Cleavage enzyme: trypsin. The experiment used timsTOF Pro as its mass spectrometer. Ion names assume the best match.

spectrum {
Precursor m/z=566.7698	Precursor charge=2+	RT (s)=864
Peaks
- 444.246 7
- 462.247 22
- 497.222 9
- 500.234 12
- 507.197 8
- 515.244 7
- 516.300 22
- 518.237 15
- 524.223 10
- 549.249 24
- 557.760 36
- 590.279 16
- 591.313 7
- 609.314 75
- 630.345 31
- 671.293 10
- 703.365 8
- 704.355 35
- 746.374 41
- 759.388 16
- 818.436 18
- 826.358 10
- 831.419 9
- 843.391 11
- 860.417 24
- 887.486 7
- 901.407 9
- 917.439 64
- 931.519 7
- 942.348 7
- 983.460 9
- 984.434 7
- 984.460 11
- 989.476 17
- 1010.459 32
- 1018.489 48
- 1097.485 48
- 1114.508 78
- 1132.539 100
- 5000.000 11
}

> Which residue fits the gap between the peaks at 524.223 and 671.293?
The distance between the peaks is 147.070, which fits the residue mass of phenylalanine (F), 147.068.

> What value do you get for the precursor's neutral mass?
Taking the proton mass 1.00728 off the m/z and then multiplying by 2 gives 1131.525 Da.

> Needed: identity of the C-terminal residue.
Arginine [R].

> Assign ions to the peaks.
462.247	y3
609.314	y4
746.374	y5
860.417	y6
917.439	y7
1018.489	y8
524.223	b5
671.293	b6
843.391	y6-NH3
507.197	b5-NH3
557.760	prec-H2O²⁺

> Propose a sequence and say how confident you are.
NTGNHFTWR (almost certain)

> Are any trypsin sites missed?
No missed cleavages.

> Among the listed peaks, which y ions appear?
y3, y4, y5, y6, y7 and y8.

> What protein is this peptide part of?
PH domain-containing protein (EDS130_LOCUS26678, A0A814Y949, Adineta ricciae), residues 691 to 699; number of other genes with the same peptide: 10.

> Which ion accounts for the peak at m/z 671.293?
m/z 671.293 is due to b6, that is, the first 6 residues (NTGNHF), charge 1+.